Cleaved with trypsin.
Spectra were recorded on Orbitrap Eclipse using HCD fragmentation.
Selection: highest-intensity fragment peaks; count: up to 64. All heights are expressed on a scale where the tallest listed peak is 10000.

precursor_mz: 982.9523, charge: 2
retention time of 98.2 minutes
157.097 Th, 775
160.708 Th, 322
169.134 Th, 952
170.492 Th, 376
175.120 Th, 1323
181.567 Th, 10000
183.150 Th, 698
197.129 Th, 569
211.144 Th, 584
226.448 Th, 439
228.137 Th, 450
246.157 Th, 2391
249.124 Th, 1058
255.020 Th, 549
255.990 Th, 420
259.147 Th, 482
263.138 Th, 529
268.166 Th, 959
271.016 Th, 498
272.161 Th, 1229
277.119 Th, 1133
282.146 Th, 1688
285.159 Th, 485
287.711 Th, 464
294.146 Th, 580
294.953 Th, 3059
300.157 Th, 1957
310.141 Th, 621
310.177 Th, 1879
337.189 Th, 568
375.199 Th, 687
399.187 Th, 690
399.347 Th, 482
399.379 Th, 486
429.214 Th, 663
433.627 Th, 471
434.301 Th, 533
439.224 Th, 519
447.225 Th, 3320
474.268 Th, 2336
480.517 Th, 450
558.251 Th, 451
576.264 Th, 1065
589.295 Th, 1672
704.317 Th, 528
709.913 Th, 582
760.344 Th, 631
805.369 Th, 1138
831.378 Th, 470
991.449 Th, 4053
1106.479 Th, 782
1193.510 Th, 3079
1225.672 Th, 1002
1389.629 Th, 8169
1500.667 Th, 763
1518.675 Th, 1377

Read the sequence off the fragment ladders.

The precursor m/z of 982.9523 at charge 2+ translates to a neutral mass of 1963.890 Da.

y fragments, read from the C-terminus, starting with one water and one proton (19.018):
y1 175.120: +156.102 = R
y2 246.157: +71.037 = A
y3 375.199: +129.042 = E
y4 474.268: +99.069 = V
y5 589.295: +115.027 = D
y6 704.317: +115.022 = D
y7 805.369: +101.052 = T
y8 991.449: +186.080 = W
y9 1106.479: +115.030 = D
y10 1193.510: +87.031 = S
y12 1389.629: +196.119 = a gap that may be P + V (this step gives no order)
y13 1518.675: +129.046 = E
MH+ exceeds the last y ion by 446.22, corresponding to an unread stretch

b fragments, read from the N-terminus, starting with one proton (1.007):
b2 277.119: +276.112 = a gap that may be E + F (this step gives no order)
b 447.225: +170.106 = a gap that may be A + V, or G + L/I (this step gives no order)
b 576.264: +129.039 = E

Reading, N- to C-terminus: <gap 276.112><gap 170.106>E<gap 196.119>SDWTDDVEAR (unresolved stretches are given as masses).

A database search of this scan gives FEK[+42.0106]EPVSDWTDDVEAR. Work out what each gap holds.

FE accounts for the 276.112 gap (calc. 276.111).
K[+42.0106] accounts for the 170.106 gap (calc. 170.106).
PV accounts for the 196.119 gap (calc. 196.121).
Whole peptide: calculated 1963.880 Da, measured 1963.890.

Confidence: 99%
Fragment annotation:
ion	m/z
y1	175.12
y2	246.16
y3	375.20
y4	474.27
y5	589.30
y6	704.32
y7	805.37
y8	991.45
y9	1106.48
y10	1193.51
y12	1389.63
y13	1518.68
b2	277.12
b3	447.23
b4	576.26
y13-H2O	1500.67
b3-H2O	429.21
a2	249.12
int PV-CO	169.13
int PV	197.13
int EK[+42.0106]-CO	272.16
int EK[+42.0106]-H2O	282.15
int EK[+42.0106]	300.16
int PVSD	399.19